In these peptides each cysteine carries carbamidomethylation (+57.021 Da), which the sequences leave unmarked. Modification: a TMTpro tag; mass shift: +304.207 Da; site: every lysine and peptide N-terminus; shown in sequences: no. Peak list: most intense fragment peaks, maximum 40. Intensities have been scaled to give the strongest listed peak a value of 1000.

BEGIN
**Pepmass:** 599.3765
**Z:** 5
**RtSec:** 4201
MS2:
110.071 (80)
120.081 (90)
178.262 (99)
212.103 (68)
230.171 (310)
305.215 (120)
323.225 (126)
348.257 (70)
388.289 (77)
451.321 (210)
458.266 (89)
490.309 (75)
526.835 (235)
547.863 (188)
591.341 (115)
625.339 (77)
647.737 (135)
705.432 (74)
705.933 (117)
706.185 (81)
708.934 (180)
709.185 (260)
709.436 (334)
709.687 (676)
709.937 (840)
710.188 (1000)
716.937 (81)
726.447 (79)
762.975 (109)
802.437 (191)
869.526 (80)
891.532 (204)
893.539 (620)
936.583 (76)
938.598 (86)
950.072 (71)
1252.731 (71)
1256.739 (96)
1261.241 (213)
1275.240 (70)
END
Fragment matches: 120.08 [immonium F]; 305.22 [tag ion]; 451.32 [y(1)]; 490.31 [b(7)+++]; 526.84 [b(4)++]; 547.86 [y(4)++]; 647.74 [y(11)+++]; 705.93 [y(7)-NH3++]; 726.45 [b(7)-NH3++]; 762.98 [y(8)++]; 891.53 [b(10)-H2O++]; 950.07 [b(11)++]
Leading candidate: SKLDFLRPFSVPNKK
Estimated probability: 90%
Modified residues: only the fixed ones
Chemical formula: C115[13C]28H234N26[15N]8O33
Mass error: +2.7 ppm
Explained intensity: 21%
Protein match: Proteasome subunit beta type-7 (Psmb7, P70195)
Precursor neutral mass: 2991.846 Da
Stretches of unproven order: S1-D4, F5-R7, P8-V11, P12-K14

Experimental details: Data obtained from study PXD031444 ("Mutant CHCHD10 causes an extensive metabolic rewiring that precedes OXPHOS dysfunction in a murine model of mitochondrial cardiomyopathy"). The analysed material came from Mus musculus. Conditions of this sample: material: heart. Proteins were proteolysed with trypsin. Instrument = Orbitrap Fusion Lumos; fragmentation = HCD.